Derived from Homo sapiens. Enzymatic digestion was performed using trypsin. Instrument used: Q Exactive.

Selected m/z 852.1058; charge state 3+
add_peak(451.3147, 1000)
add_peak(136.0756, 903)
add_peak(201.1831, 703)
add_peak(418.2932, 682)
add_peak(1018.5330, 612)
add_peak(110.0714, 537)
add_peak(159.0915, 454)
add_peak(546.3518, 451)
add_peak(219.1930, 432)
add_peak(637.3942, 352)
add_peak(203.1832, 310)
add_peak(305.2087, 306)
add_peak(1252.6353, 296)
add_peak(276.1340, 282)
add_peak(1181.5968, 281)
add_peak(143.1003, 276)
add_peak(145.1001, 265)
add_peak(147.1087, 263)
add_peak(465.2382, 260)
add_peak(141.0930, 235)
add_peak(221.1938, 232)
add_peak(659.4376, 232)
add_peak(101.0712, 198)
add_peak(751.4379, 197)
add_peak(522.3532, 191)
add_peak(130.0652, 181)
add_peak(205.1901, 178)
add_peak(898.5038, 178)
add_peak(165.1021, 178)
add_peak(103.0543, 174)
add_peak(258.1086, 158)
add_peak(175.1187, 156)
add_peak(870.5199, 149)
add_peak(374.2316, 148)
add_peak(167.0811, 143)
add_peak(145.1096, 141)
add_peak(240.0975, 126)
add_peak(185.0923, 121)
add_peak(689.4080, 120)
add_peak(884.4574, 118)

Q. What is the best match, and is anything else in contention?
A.
- (itraq8)-LQLEDDYAFQEFNWK(itraq8) (99%)

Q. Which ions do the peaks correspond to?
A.
451.3147 y1
637.3942 y2
751.4379 y3
898.5038 y4
418.2932 b1
546.3518 b2
659.4376 b3
1018.5330 b6
1181.5968 b7
1252.6353 b8
240.0975 QE-H2O internal
258.1086 QE internal
276.1340 FQ internal
101.0712 imm(Q)
136.0756 imm(Y)
159.0915 imm(W)
305.2087 intact tag

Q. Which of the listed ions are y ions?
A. y1, y2, y3 and y4.

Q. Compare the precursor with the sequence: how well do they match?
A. A theoretical m/z of 852.1073 puts the error at -1.8 ppm.

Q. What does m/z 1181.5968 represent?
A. Assignment for m/z 1181.5968: b7, i.e. the first 7 residues (LQLEDDY), charge 1+.

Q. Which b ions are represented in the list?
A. b1, b2, b3, b6, b7 and b8.